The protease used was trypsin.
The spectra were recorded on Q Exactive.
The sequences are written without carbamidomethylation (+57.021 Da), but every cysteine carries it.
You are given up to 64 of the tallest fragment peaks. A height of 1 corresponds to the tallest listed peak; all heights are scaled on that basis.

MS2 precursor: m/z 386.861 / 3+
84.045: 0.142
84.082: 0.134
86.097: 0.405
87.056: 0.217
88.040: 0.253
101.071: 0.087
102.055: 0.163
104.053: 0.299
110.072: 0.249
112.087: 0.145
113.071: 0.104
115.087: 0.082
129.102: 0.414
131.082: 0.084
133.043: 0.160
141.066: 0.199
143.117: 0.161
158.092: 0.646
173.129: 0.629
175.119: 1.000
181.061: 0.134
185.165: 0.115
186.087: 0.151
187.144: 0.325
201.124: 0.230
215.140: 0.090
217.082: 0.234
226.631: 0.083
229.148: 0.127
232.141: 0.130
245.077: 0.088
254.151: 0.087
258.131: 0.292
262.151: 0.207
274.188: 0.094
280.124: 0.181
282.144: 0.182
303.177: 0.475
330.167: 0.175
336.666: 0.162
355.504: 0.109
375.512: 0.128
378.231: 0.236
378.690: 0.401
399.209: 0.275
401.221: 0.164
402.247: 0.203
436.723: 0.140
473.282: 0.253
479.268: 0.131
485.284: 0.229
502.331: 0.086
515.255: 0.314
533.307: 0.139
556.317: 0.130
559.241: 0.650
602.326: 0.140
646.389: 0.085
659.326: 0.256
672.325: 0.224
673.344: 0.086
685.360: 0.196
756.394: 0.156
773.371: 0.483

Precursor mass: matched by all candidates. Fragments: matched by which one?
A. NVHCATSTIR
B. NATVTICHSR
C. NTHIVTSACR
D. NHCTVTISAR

Answer: B (NATVTICHSR).

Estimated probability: 0.99
Matched peaks: y_1 = 175.119 | y_2 = 262.151 | y_3 = 399.209 | y_4 = 559.241 | y_4++ = 280.124 | y_5 = 672.325 | y_5++ = 336.666 | y_6 = 773.371 | y_7++ = 436.723 | b_2 = 186.087 | a_1 = 87.056 | a_2 = 158.092 | imm. L/I = 86.097 | imm. H = 110.072 | imm. R-NH3 = 112.087 | imm. C(cam) = 133.043